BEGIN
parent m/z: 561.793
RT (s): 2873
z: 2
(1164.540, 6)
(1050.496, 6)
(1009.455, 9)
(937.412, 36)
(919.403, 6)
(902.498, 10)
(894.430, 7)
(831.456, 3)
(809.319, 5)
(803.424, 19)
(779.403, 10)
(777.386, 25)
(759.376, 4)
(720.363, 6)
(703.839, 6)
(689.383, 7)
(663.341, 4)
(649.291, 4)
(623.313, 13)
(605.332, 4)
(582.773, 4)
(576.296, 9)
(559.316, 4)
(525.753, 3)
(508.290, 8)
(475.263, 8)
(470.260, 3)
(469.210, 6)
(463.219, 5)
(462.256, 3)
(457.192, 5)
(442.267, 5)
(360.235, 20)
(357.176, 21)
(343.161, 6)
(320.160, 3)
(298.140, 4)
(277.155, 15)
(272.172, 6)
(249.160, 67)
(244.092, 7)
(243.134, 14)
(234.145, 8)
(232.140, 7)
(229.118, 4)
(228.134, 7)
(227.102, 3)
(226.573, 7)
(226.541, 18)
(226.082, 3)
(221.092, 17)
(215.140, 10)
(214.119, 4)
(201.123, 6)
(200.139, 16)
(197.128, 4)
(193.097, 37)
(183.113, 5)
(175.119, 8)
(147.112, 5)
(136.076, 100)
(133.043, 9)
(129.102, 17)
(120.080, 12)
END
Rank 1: GYVNINDISK (high)
Modified residues: none | Chemical formula: C49H79N13O17 | Calculated monoisotopic mass: 1121.5717 Da | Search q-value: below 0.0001 | Protein match: PpiC domain-containing protein (Ferpe_0049, H9U9L8) | Species: Fervidobacterium pennivorans | Stretches of unproven order: G1-Y2, D7-I8
Peak identities: y1-H2O 129.102; Imm-Y 136.076; y1 147.112; a2 193.097; b2 221.092; y2 234.145; b3 320.160; IND internal 343.161; y4 462.256; y5 576.296; y6 689.383; y7 803.424; y8 902.498

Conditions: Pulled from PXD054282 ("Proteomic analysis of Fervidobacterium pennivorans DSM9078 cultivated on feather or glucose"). The sample was sourced from Fervidobacterium pennivorans DSM 9078. Proteolytic enzyme: trypsin. Instrument | Orbitrap Exploris 480.